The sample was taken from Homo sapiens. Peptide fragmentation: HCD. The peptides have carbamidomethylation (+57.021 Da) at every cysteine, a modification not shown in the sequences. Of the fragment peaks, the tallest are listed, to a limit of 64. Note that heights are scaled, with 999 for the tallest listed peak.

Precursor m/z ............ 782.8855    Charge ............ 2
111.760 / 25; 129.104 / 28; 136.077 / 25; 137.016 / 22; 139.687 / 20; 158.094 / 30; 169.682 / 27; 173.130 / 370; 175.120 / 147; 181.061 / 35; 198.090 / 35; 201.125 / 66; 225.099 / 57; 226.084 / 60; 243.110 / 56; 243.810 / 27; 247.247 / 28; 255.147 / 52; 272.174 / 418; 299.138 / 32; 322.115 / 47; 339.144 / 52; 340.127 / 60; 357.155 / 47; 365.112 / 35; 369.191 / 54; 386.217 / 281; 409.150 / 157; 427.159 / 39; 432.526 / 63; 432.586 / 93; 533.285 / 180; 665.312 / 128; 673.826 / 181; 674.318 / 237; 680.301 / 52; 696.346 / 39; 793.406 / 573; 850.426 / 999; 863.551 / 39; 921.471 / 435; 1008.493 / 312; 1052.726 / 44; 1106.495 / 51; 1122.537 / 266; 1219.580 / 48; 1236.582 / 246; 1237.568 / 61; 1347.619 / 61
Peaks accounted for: 136.077 Imm-Y; 158.094 y1-NH3; 173.130 a2; 175.120 y1; 201.125 b2; 243.110 int(QN); 255.147 y2-NH3; 272.174 y2; 357.155 int(QNN); 369.191 y3-NH3; 386.217 y3; 533.285 y4; 673.826 y12-H2O++; 674.318 y12-NH3++; 696.346 y5; 793.406 y6; 850.426 y7; 921.471 y8; 1008.493 y9; 1122.537 y10; 1236.582 y11; 1347.619 y12-NH3
First choice: TVQNNSAGPYFNPR
How sure: 0.99
Modified residues: none
Theoretical neutral mass: 1563.7430 Da
Matched intensity: 79%
Backbone bonds with an ion: 12 of 13
Protein match: Zinc finger matrin-type protein 3 (ZMAT3, Q9HA38)
Location: 214-227
Species: Homo sapiens
Neutral mass: 1563.756 Da